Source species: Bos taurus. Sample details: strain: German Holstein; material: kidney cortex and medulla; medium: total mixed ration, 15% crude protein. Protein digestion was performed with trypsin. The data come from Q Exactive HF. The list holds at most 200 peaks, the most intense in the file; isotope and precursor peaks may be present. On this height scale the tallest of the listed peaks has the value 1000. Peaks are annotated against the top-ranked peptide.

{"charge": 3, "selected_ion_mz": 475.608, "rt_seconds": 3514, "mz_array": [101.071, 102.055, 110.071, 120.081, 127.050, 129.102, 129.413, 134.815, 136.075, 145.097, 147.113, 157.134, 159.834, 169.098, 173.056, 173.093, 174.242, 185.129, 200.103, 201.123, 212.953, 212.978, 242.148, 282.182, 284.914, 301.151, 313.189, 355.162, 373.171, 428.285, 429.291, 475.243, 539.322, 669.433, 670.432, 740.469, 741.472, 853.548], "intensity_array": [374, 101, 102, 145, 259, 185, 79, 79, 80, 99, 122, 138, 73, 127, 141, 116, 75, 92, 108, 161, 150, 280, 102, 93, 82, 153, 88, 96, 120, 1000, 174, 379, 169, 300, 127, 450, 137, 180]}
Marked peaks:
147.113	y1
428.285	y4
669.433	y6
740.469	y7
853.548	y8
173.056	b2
373.171	b4
129.102	y1-H2O
539.322	y5-NH3
355.162	b4-H2O
145.097	int TA-CO
157.134	int IA-CO
169.098	int PA
173.093	int TA
185.129	int IA
200.103	int AQ
201.123	int VT
242.148	int QI
282.182	int PAL
301.151	int TAQ
313.189	int AQI
101.071	Imm-Q
429.291	y4 isotope
670.432	y6 isotope
741.472	y7 isotope
Putative peptide: GDVTAQIALQPALK 99%
Calculated monoisotopic mass: 1423.8035 Da
Intensity explained: 72%
Order taken from the database: G1-D2, V3-T4, A5-Q6, L9-Q10, P11-L13